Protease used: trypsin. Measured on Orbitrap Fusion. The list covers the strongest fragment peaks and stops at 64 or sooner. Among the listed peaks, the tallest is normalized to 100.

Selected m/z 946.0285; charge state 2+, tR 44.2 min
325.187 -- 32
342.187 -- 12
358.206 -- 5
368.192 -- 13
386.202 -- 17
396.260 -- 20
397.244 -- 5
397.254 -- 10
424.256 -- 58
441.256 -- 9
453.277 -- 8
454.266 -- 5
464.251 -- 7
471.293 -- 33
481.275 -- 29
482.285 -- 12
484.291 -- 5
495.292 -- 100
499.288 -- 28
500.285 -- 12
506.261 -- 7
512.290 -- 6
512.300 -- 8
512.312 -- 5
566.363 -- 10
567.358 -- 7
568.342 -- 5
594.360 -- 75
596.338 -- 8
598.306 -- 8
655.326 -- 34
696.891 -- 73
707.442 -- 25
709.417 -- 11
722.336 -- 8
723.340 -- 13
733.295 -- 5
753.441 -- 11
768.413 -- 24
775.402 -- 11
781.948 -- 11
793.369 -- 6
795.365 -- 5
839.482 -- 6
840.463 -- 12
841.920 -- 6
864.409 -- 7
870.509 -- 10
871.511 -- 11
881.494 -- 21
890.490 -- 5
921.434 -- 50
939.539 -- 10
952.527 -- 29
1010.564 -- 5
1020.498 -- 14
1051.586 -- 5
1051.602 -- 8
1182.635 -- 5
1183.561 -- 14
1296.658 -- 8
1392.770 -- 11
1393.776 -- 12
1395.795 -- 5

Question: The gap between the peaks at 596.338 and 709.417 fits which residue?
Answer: Here the gap is 113.079, a match for leucine or isoleucine (L/I) with its residue mass of 113.084.

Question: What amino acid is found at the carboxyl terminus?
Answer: Arginine, i.e. R.

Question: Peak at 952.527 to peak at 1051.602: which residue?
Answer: Difference 99.075, in line with valine (V) (residue mass 99.068).

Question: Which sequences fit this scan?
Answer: AGSLGLPLMVAIIGGQTHR (99%)

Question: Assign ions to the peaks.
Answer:
358.206: a5
368.192: b5-18
386.202: b5
441.256: int(PLMV)
471.293: a6
481.275: b6-18
499.288: b6
512.290: int(PLMVA)
568.342: a7
596.338: b7
598.306: y5
655.326: y6
696.891: y13(2+)
709.417: b8
753.441: y14(2+)
768.413: y7
781.948: y15(2+)
840.463: b9
881.494: y8
939.539: b10
952.527: y9
1010.564: b11
1051.602: y10
1182.635: y11
1392.770: y13
1393.776: y13 isotope

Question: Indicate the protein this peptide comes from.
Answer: Alkanal monooxygenase alpha chain (luxA_2, A0AAC9D3C9, Flavobacterium anhuiense), residues 187 to 205 (other genes whose proteins hold it: 1).

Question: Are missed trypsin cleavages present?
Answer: None present.

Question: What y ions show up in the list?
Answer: y5, y6, y7, y8, y9, y10, y11, y13, y14 and y15.